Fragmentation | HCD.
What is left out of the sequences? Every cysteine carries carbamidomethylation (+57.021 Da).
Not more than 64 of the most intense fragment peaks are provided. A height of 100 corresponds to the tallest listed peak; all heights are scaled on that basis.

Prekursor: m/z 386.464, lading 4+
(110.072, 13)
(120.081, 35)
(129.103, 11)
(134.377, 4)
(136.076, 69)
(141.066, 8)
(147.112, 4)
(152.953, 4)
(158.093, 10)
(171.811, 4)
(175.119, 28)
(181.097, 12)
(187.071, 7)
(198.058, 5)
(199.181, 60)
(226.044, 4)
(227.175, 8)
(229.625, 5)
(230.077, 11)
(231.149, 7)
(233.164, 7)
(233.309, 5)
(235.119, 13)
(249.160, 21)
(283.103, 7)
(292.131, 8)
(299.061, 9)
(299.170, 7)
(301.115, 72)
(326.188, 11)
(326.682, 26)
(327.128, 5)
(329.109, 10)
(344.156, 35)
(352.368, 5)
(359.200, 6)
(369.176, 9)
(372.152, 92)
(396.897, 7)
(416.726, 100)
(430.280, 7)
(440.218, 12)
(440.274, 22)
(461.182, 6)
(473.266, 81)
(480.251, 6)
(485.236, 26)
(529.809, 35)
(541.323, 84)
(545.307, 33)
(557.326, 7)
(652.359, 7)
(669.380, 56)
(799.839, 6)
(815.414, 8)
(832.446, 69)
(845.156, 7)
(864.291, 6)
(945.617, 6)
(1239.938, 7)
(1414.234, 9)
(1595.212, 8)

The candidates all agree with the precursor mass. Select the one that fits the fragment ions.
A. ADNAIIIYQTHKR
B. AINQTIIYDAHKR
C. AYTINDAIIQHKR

A: ADNAIIIYQTHKR. Ion matches (b and y): 12 for A, 3 for B and 2 for C.

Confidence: near certain
Peaks accounted for: 110.072 is imm(H), 136.076 is imm(Y), 158.093 is y1-NH3, 175.119 is y1, 187.071 is b2, 199.181 is internal II-CO, 227.175 is internal II, 230.077 is internal DN, 283.103 is b3-H2O, 292.131 is internal YQ, 299.170 is internal NAI, 301.115 is b3, 326.188 is y5-H2O^2, 326.682 is y5-NH3^2, 344.156 is a4, 372.152 is b4, 416.726 is y6^2, 440.274 is y3, 473.266 is y7^2, 485.236 is b5, 529.809 is y8^2, 541.323 is y4, 652.359 is y5-NH3, 669.380 is y5, 815.414 is y6-NH3, 832.446 is y6